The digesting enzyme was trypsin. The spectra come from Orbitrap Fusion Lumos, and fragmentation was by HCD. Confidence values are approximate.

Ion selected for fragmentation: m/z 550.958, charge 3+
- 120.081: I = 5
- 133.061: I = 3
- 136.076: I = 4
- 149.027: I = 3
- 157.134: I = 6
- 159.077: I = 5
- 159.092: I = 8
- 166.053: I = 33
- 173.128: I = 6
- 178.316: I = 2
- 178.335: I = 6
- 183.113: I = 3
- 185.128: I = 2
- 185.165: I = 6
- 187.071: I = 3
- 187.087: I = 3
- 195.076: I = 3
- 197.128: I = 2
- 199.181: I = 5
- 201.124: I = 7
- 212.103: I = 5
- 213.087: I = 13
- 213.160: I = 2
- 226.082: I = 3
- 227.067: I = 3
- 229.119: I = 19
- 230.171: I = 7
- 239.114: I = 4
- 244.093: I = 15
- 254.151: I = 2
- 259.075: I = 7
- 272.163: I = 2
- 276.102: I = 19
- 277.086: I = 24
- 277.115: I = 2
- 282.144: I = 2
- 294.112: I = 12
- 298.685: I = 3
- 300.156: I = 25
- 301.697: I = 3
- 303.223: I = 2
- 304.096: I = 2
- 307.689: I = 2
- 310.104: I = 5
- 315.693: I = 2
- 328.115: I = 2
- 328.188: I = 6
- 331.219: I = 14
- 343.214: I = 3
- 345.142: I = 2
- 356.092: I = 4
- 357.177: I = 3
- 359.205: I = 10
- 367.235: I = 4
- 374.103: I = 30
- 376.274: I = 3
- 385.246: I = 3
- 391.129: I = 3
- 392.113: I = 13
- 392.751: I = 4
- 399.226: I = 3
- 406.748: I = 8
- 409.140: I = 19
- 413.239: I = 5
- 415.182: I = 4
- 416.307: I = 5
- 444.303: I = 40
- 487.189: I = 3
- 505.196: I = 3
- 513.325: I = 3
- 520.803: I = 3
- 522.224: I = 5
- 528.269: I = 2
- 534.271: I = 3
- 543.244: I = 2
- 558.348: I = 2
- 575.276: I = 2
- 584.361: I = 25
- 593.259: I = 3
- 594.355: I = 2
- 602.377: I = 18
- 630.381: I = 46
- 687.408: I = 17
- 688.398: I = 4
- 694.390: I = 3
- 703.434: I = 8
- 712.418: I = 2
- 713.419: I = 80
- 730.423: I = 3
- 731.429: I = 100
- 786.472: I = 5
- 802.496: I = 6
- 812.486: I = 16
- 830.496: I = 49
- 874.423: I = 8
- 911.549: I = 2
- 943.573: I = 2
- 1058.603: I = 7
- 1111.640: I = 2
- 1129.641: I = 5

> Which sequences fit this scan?
1) (tmt)-TLWTVLDAIDQM(ox) (99%)

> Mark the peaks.
166.053: y1+; 294.112: y2+; 409.140: y3+; 522.224: y4+; 593.259: y5+; 331.219: b1+; 444.303: b2+; 630.381: b3+; 731.429: b4+; 830.496: b5+; 943.573: b6+; 1058.603: b7+; 1129.641: b8+; 276.102: y2-H2O+; 277.086: y2-NH3+; 345.142: y3-CH4SO+; 391.129: y3-H2O+; 392.113: y3-NH3+; 505.196: y4-NH3+; 713.419: b4-H2O+; 812.486: b5-H2O+; 1111.640: b8-H2O+; 303.223: a1+; 416.307: a2+; 703.434: a4+; 157.134: internal AI-CO; 159.077: internal DA-CO; 173.128: internal TV-CO; 183.113: internal TV-H2O; 185.128: internal AI; 185.165: internal VL-CO; 187.071: internal DA; 201.124: internal TV; 213.160: internal VL; 229.119: internal LD; 244.093: internal DQ; 300.156: internal LDA; 328.188: internal VLD; 357.177: internal IDQ; 399.226: internal VLDA; 413.239: internal LDAI; 415.182: internal DAID; 159.092: imm W; 230.171: cleaved tag

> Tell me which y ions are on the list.
y1, y2, y3, y4 and y5.

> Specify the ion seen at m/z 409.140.
That peak, m/z 409.140, is y3+: the last 3 residues (DQM), charge 1+.

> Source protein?
Probable phosphoglycerate mutase 4 (PGAM4, Q8N0Y7), residues 66 to 77; it is shared, with other genes numbering 1.

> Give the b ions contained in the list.
b1, b2, b3, b4, b5, b6, b7 and b8.